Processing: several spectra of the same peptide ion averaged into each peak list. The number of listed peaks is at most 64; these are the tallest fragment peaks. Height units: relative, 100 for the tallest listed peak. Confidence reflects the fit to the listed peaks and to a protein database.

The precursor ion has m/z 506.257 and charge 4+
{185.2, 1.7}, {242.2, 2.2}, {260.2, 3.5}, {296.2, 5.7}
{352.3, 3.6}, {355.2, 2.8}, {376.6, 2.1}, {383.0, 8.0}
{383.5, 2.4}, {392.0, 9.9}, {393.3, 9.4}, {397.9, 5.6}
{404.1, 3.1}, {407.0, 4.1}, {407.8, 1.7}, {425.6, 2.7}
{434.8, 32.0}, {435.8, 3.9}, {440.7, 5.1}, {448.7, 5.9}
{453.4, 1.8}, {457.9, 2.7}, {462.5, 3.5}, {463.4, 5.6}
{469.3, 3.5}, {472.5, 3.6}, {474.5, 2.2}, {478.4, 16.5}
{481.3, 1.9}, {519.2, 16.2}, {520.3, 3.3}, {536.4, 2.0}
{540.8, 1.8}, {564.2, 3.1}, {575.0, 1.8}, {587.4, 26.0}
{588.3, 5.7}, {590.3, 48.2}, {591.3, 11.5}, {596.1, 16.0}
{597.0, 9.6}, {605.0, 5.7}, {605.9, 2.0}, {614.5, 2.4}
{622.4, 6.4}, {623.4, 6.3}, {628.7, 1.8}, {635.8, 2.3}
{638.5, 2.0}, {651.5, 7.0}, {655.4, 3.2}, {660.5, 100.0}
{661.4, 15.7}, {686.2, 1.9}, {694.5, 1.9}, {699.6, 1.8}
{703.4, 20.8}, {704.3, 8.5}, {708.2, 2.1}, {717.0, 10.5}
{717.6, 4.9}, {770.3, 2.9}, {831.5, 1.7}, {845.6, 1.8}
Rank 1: VSLHM(+15.99)HQGSPTQIADAVSK
Chance of being right: 0.99
Mods: oxidation on M5 | Formula: C85H140N26O29S | Taxon: Escherichia coli
Fragment matches: 404.1 [y4]; 434.8 [b12-H2O 3+]; 478.4 [b13 3+]; 519.2 [y5]; 520.3 [y5 isotope]; 587.4 [y12 2+ or b11-H2O 2+]; 590.3 [y6]; 591.3 [y6 isotope]; 596.1 [b11 2+]; 660.5 [b12 2+]; 703.4 [y7]; 704.3 [y7 isotope]; 717.0 [b13 2+]

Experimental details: Organism of origin: Escherichia coli. Fragmentation = CID. Fragments were measured at unit resolution, so match them within 0.5 m/z.